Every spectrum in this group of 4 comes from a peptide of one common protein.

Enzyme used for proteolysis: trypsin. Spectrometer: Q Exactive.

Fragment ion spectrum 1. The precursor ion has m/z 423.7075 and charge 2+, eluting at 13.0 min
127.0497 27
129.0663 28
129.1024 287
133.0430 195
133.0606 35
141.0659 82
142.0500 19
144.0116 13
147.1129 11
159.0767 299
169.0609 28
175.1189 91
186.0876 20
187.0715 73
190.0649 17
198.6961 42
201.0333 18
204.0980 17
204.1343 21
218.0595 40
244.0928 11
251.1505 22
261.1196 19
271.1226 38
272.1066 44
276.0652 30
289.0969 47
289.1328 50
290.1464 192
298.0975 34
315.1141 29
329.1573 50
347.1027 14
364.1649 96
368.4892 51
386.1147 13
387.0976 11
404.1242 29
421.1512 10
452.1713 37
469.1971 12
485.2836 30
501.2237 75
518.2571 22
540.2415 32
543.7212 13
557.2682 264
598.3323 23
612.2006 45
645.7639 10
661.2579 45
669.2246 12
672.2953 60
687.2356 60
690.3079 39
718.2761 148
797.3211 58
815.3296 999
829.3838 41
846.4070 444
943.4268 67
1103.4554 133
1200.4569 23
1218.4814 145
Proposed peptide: RGDIDDR (prob. 85%); something unlisted (prob. 15%)
Peak assignments:
y_1 175.1189
y_2 290.1464
y_4 518.2571
y_6 690.3079
b_3 329.1573
b_5 557.2682
b_6 672.2953
b_5-NH3 540.2415
precursor 846.4070
Likely interfering peptide: DAC[Carbamidomethyl]GADC[Carbamidomethyl]KPGC[Carbamidomethyl]HC[Carbamidomethyl]GK, 4+, precursor 423.91. Ions: y_1 147.1129, b_2 187.0715, y_2 204.1343, b_3 347.1027, y_3 364.1649, b_4 404.1242, y_4 501.2237, y_5 661.2579, y_6 718.2761, y_7 815.3296, y_8 943.4268, y_9 1103.4554, y_10 1218.4814

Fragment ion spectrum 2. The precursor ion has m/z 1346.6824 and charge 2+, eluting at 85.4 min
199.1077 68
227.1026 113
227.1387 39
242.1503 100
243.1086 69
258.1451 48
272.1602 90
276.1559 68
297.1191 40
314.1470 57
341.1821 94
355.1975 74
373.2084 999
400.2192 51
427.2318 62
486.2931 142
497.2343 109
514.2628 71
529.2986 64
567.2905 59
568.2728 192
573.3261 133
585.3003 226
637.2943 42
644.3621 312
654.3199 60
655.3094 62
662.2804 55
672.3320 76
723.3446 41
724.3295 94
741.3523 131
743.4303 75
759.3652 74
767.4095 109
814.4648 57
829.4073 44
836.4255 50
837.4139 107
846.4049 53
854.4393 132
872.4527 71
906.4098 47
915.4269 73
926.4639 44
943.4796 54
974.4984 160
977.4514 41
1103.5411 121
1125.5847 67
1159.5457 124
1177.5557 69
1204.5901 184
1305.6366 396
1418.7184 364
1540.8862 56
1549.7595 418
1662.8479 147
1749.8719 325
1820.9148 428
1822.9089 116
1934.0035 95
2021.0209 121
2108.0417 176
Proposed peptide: SALQNASSIASLMLTTEC[Carbamidomethyl]AVASIPEK (prob. 99%)
Peak assignments:
y_2 276.1559
y_3 373.2084
y_4 486.2931
y_5 573.3261
y_6 644.3621
y_7 743.4303
y_8 814.4648
y_9 974.4984
y_10 1103.5411
y_11 1204.5901
y_12 1305.6366
y_13 1418.7184
y_14 1549.7595
y_15 1662.8479
y_16 1749.8719
y_17 1820.9148
y_18 1934.0035
y_19 2021.0209
b_3 272.1602
b_4 400.2192
b_5 514.2628
b_6 585.3003
b_7 672.3320
b_8 759.3652
b_9 872.4527
b_10 943.4796
y_2-H2O 258.1451
y_3-H2O 355.1975
b_5-NH3 497.2343
b_6-H2O 567.2905
b_6-NH3 568.2728
b_7-H2O 654.3199
b_7-NH3 655.3094
b_8-H2O 741.3523
b_9-H2O 854.4393
b_10-NH3 926.4639
b_12-H2O 1125.5847
internal-PE-CO 199.1077
internal-PE 227.1026
internal-LQ 242.1503
internal-QN 243.1086
internal-QNA 314.1470
internal-ALQN 427.2318

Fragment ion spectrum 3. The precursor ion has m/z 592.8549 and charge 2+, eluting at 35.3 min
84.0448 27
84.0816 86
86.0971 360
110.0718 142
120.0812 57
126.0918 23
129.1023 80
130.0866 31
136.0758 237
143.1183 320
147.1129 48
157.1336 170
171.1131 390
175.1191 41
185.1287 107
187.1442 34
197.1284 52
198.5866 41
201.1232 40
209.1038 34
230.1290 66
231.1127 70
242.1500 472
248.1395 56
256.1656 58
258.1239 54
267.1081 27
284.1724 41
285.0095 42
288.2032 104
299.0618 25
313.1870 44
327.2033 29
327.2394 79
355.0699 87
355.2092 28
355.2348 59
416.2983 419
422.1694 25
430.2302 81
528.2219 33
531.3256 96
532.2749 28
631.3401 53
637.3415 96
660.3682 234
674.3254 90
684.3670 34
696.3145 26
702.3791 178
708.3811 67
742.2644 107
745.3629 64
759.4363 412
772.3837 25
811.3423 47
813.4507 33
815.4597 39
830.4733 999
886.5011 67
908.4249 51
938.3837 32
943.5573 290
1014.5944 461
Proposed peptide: AVAIAVEDIRK (prob. 99%)
Peak assignments:
y_1 147.1129
y_3 416.2983
y_4 531.3256
y_5 660.3682
y_6 759.4363
y_7 830.4733
y_8 943.5573
y_9 1014.5944
b_2 171.1131
b_3 242.1500
b_4 355.2348
y_1-H2O 129.1023
y_1-NH3 130.0866
y_7-NH3 813.4507
a_2 143.1183
a_4 327.2394
internal-AI-CO 157.1336
internal-AI 185.1287
internal-AIA 256.1656
imm E-H2O 84.0448
imm K-NH3 84.0816
imm L/I 86.0971
Likely interfering peptide: QFYAGFDAHK, 2+, precursor 592.28. Ions: y_2 284.1724, y_3 355.2092, y_6 674.3254, y_7 745.3629, y_8 908.4249

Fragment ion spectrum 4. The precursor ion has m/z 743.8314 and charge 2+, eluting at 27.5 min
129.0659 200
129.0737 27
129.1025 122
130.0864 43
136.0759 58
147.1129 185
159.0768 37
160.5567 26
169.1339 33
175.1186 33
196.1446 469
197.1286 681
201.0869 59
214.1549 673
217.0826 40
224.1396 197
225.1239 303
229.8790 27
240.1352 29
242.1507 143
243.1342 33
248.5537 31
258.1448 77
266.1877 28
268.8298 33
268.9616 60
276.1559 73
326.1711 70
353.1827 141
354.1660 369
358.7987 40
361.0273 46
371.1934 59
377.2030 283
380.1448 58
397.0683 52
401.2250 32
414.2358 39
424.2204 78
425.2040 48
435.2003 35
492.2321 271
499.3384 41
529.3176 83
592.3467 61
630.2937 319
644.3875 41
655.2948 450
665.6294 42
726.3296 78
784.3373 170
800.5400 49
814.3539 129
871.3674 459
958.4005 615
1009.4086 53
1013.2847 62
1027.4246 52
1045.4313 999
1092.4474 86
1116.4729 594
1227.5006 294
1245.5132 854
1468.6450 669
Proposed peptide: QIEASSSEYDTEK (prob. 99%)
Peak assignments:
y_1 147.1129
y_2 276.1559
y_3 377.2030
y_4 492.2321
y_5 655.2948
y_6 784.3373
y_7 871.3674
y_8 958.4005
y_9 1045.4313
y_10 1116.4729
y_11 1245.5132
b_2 242.1507
b_3 371.1934
y_1-H2O 129.1025
y_1-NH3 130.0864
y_2-H2O 258.1448
y_9-H2O 1027.4246
y_11-H2O 1227.5006
b_2-H2O 224.1396
b_2-NH3 225.1239
b_3-H2O 353.1827
b_3-NH3 354.1660
b_4-H2O 424.2204
b_4-NH3 425.2040
b_8-H2O 814.3539
b_10-H2O 1092.4474
a_2 214.1549
internal-AS 159.0768
internal-EA 201.0869
internal-SE 217.0826
internal-IE 243.1342
internal-SEY 380.1448
imm Y 136.0759

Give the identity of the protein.
Chaperonin GroEL (groL, A0A0B7GQ81, Treponema phagedenis).

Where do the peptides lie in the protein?
AVAIAVEDIRK (122-132), RGDIDDR (338-344), QIEASSSEYDTEK (351-363), SALQNASSIASLMLTTECAVASIPEK (502-527).

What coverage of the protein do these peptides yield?
The coverage comes to 57 of 544 residues, or 10%.